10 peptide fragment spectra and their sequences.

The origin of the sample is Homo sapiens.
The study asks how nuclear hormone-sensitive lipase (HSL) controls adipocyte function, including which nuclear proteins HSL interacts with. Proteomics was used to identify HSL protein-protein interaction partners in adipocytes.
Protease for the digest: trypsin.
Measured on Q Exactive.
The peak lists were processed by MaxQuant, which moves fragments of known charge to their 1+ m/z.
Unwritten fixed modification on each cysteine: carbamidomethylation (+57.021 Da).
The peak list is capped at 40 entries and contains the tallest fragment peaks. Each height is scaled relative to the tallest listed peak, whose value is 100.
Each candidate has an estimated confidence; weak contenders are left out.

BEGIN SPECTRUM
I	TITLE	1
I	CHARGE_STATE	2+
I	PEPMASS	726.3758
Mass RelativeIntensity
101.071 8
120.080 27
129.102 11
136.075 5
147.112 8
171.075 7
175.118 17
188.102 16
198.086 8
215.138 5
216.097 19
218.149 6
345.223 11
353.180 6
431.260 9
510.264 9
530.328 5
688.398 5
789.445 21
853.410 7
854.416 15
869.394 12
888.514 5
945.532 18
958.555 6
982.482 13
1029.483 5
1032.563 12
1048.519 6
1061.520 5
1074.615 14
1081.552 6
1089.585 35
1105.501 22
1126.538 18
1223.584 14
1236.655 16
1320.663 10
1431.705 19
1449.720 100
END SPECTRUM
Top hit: NTFGSGVTSAVNVAK [secure]
Annotated peaks: y1 at 147.112; y2 at 218.149; y4 at 431.260; y5 at 530.328; y7 at 688.398; y8 at 789.445; y9 at 888.514; y10 at 945.532; y11 at 1032.563; y12 at 1089.585; y13 at 1236.655; b2 at 216.097; y1-H2O at 129.102; y14-NH3 at 1320.663; b2-H2O at 198.086; a2 at 188.102; imm F at 120.080

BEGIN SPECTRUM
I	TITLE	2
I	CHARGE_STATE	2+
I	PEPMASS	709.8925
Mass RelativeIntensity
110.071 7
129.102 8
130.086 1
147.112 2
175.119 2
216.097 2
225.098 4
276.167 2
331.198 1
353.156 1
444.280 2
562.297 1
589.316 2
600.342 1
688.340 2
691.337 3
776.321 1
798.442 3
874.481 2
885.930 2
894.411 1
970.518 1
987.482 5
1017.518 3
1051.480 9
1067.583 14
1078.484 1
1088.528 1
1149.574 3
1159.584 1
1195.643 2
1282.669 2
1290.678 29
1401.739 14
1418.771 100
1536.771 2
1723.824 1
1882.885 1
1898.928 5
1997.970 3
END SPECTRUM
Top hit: IRYEEQRPSLK [probable]
Annotated peaks: y1 at 147.112; y4 at 444.280; b4 at 562.297; b5 at 691.337; b9 at 1159.584; y1-H2O at 129.102; y1-NH3 at 130.086; precursor at 1418.771

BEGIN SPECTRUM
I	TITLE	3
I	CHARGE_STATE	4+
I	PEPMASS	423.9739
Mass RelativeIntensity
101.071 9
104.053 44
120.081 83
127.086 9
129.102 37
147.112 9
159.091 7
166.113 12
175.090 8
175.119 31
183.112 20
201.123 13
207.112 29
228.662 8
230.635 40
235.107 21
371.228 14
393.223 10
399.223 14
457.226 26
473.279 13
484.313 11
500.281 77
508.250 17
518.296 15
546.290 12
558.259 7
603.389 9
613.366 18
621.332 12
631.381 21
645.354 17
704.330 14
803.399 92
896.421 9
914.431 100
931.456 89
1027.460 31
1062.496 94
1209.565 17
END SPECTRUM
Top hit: LKEIFMQVEDERR [secure]
Annotated peaks: y1 at 175.119; y2^2 at 166.113; y3^2 at 230.635; y5 at 704.330; y6 at 803.399; y7 at 931.456; y8 at 1062.496; y9 at 1209.565; b3 at 371.228; b4 at 484.313; b5 at 631.381; y4-NH3 at 558.259; y7-NH3 at 914.431; y7-H2O^2 at 457.226; b5-H2O at 613.366; a5 at 603.389; int(KEIF) at 518.296; imm Q at 101.071; imm M at 104.053; imm F at 120.081

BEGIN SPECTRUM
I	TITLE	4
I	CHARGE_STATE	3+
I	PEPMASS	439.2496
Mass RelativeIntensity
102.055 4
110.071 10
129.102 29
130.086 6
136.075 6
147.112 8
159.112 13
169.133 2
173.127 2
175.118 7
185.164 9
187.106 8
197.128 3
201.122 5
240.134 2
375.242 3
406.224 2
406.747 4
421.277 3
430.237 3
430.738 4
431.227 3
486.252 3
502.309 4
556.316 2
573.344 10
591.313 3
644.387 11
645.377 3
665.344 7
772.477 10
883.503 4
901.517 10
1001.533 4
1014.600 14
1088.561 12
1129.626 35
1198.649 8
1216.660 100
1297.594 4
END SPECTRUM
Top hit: VSDLEKAAAQRK [secure]
Annotated peaks: y1 at 147.112; y4 at 502.309; y5 at 573.344; y6 at 644.387; y7 at 772.477; y8 at 901.517; y9 at 1014.600; y10 at 1129.626; y11 at 1216.660; y11^3 at 406.224; b2 at 187.106; y1-H2O at 129.102; y1-NH3 at 130.086; y5-NH3 at 556.316; y8-H2O at 883.503; y11-H2O at 1198.649; a2 at 159.112; int(DLEK) at 486.252; imm E at 102.055

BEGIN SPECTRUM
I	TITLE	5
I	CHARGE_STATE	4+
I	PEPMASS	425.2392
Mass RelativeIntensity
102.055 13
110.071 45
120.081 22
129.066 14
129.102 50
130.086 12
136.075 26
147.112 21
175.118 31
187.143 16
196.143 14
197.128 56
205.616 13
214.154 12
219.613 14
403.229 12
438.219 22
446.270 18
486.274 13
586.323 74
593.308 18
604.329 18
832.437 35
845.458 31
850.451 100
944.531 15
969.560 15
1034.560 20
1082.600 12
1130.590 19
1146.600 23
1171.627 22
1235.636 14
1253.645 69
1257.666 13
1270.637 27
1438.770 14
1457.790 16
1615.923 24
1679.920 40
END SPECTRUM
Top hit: QIATLHAQVADM[Oxidation]KKK [probable]
Annotated peaks: y1 at 147.112; y9 at 1034.560; y10 at 1171.627; y10^2 at 586.323; y13^3 at 486.274; y1-H2O at 129.102; y1-NH3 at 130.086; y13-H2O at 1438.770; b8-H2O at 845.458; b9-H2O at 944.531; b11-H2O at 1130.590; a2 at 214.154; imm H at 110.071

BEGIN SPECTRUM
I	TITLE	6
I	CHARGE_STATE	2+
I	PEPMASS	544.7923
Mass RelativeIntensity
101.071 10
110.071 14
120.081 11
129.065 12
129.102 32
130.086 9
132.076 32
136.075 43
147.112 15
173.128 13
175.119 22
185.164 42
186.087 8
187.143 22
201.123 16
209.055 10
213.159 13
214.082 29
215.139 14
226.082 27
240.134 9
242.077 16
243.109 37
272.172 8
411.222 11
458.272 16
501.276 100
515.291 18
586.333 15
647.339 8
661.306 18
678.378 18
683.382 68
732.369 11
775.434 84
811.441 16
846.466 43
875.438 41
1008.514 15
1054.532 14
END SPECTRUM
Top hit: NQAPPGLYTK [secure]
Annotated peaks: y1 at 147.112; y3 at 411.222; y6 at 678.378; y7 at 775.434; y8 at 846.466; b2 at 243.109; y1-H2O at 129.102; y1-NH3 at 130.086; b2-NH3 at 226.082; imm Q at 101.071; imm Y at 136.075

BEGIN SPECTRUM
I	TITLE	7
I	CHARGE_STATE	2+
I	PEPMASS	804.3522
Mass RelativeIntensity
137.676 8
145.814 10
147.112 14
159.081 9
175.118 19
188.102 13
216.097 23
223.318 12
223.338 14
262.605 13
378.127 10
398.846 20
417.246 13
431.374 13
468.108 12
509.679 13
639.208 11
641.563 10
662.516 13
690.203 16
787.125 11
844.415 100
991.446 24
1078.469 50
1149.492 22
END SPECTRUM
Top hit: NTDQASM[Oxidation]PDNTAAQK [probable]
Annotated peaks: y1 at 147.112; y4 at 417.246; y8 at 844.415; y9 at 991.446; y10 at 1078.469; b2 at 216.097; a2 at 188.102

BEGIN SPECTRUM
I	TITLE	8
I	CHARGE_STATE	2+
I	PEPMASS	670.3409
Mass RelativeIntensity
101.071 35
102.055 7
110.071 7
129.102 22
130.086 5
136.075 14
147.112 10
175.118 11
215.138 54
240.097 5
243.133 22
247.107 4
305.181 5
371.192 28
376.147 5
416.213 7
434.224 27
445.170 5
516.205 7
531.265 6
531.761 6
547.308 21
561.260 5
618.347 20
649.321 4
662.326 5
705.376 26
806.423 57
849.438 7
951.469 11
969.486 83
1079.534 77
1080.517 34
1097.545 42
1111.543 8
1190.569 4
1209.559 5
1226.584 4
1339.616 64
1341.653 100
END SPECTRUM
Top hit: LEQYTSAIEGTK [secure]
Annotated peaks: y1 at 147.112; y3 at 305.181; y4 at 434.224; y5 at 547.308; y6 at 618.347; y7 at 705.376; y8 at 806.423; y9 at 969.486; y10 at 1097.545; y11 at 1226.584; b2 at 243.133; b3 at 371.192; y1-H2O at 129.102; y1-NH3 at 130.086; y4-H2O at 416.213; y9-H2O at 951.469; y10-H2O at 1079.534; y10-NH3 at 1080.517; y11-NH3 at 1209.559; a2 at 215.138; imm Q at 101.071; imm E at 102.055; imm Y at 136.075

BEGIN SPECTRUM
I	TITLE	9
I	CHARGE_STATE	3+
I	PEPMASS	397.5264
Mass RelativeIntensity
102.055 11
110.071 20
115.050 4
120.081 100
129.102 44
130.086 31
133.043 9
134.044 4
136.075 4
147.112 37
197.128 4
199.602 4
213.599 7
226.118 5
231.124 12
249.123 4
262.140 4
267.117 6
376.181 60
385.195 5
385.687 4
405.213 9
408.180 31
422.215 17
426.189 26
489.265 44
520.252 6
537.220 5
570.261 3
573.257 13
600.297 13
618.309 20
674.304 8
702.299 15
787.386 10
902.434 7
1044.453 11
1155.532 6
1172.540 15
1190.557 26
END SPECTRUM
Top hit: CKHFELGGDK [secure]
Annotated peaks: y1 at 147.112; y2 at 262.140; y4 at 376.181; y5 at 489.265; y6 at 618.309; y8 at 902.434; b3 at 426.189; b3^2 at 213.599; b4 at 573.257; b5 at 702.299; b9 at 1044.453; y1-H2O at 129.102; y1-NH3 at 130.086; y6-H2O at 600.297; b3-H2O at 408.180; a1 at 133.043; a5 at 674.304; precursor at 1190.557; int(GG) at 115.050; imm E at 102.055; imm H at 110.071; imm F at 120.081

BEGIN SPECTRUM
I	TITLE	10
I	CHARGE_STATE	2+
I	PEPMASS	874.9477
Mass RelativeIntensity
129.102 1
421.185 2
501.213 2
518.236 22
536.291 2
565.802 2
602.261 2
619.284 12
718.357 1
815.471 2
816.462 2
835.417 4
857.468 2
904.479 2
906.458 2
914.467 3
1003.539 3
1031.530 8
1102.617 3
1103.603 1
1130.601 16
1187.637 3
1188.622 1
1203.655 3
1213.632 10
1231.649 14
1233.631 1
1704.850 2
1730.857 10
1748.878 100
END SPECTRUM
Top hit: RELHGQNPVVTPCNK [probable]
Annotated peaks: y3 at 421.185; y4 at 518.236; y5 at 619.284; y6 at 718.357; y8 at 914.467; b4 at 536.291; b7 at 835.417; b9 at 1031.530; b10 at 1130.601; b10^2 at 565.802; b11 at 1231.649; y1-H2O at 129.102; y4-NH3 at 501.213; y5-NH3 at 602.261; b11-H2O at 1213.632; a9 at 1003.539; a11 at 1203.655; precursor at 1748.878